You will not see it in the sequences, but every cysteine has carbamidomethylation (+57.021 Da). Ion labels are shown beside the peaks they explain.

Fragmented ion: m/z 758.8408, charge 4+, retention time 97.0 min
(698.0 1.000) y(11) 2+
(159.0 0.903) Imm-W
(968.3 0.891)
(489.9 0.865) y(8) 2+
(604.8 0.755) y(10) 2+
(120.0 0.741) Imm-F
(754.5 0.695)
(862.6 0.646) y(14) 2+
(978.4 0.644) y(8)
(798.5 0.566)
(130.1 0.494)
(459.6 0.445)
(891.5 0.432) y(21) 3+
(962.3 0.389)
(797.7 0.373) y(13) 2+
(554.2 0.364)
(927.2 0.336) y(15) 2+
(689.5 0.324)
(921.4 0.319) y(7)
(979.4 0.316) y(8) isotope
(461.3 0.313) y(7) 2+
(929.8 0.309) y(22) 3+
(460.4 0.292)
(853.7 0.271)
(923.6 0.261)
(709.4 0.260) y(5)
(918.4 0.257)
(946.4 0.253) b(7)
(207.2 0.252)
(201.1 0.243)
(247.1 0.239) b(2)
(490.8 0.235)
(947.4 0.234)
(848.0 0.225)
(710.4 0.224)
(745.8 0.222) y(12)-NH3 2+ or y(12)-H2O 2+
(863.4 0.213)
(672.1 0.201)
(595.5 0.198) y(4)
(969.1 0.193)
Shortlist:
1) MDDERLWSFEESLWTQ[+0.9840]GPDNYREK	probable, 85%
2) MDDERLWSFEESLWTQGPDN[+0.9840]YREK	outside chance, 10%
The fragments leave the site open.
Modified residues: deamidation on Q16
Theoretical neutral mass: 3031.3294 Da
Explained intensity: 56%
Cleavages seen: 12 of 23
From protein: DUF4440 domain-containing protein (N4G62_12725, A0ABU5LSK2)
Residues: 1-24
Measured neutral mass: 3031.334 Da

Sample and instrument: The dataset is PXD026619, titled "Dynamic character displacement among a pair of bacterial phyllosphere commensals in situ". Species in the dataset: Rhizobium sp. Leaf68 and Sphingomonas sp. Leaf257. The protein sample was treated with trypsin for digestion. Fragment spectra were generated by HCD and measured on Orbitrap Fusion. Fragment masses are of low resolution, good to about 0.5 m/z.